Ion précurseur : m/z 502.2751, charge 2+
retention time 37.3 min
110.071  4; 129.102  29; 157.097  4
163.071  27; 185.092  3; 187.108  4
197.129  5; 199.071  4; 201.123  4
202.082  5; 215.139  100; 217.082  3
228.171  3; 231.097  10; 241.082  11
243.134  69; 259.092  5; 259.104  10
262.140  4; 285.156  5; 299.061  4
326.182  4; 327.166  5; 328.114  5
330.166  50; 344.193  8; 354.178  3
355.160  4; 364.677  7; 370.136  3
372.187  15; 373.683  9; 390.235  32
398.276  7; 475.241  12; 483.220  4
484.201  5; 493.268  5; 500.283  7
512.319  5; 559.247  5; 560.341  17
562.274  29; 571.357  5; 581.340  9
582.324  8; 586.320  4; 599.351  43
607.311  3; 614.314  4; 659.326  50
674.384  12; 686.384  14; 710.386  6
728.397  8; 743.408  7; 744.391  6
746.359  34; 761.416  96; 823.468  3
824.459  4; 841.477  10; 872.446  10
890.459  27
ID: LESNGIKVSG (very strong, 99%)
Modifications: none
Chemical formula: C42H74N12O16
Precursor error: +1.1 ppm
Explained intensity: 60%
Cleavages seen: 7 of 9
Taxon: Homo sapiens
Order not fixed by the main ion series: G5-I6, S9-G10
Peak annotations: y(2) (163.071), y(3) (262.140), y(4) (390.235), y(6) (560.341), y(7) (674.384), y(8) (761.416), y(9) (890.459), b(2) (243.134), b(3) (330.166), b(6) (614.314), b(8) (841.477), y(8)-H2O (743.408), y(8)-NH3 (744.391), y(9)-H2O (872.446), b(5)-H2O (483.220), b(5)-NH3 (484.201), b(8)-H2O (823.468), b(8)-NH3 (824.459), a(2) (215.139), a(6) (586.320), prec-H2O^2 (493.268), int VS (187.108), int ES-H2O (199.071), int SN (202.082), int ES (217.082), int KV (228.171), int SNG (259.104), int NGI (285.156), int SNGI (372.187), int GIKV (398.276)

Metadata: Sampled organism(s): Homo sapiens. Sample conditions: extract: HLA-I bound peptides (immunoprecipitation). No protease step here; the peptides were measured undigested. Acquired on Orbitrap Fusion Lumos with HCD.